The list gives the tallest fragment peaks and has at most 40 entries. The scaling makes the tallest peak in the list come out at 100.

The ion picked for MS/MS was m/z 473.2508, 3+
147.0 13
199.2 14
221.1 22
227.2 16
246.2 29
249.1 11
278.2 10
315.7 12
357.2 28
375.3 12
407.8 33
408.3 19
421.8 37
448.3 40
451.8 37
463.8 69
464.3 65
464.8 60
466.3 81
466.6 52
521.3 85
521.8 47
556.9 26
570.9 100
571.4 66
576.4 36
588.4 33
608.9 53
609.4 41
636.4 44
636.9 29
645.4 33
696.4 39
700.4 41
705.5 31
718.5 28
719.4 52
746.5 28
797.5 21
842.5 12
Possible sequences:
1) SNYRIAHQAVMK, 99%
Modified residues: none
Annotation:
147.0 → y1+
278.2 → y2+
448.3 → y4+
576.4 → y5+
357.2 → y6++
608.9 → y10++
705.5 → b6+
842.5 → b7+
421.8 → b7++
570.9 → b10++
636.4 → b11++
521.3 → b4+ or b9++

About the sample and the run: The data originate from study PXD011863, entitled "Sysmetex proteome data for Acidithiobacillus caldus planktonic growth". The specimen is from Acidithiobacillus caldus. The sample: material: planktonic cells. Proteins were proteolysed with trypsin. Run on LTQ Orbitrap Elite. MS2 resolution: low (0.5 m/z tolerance).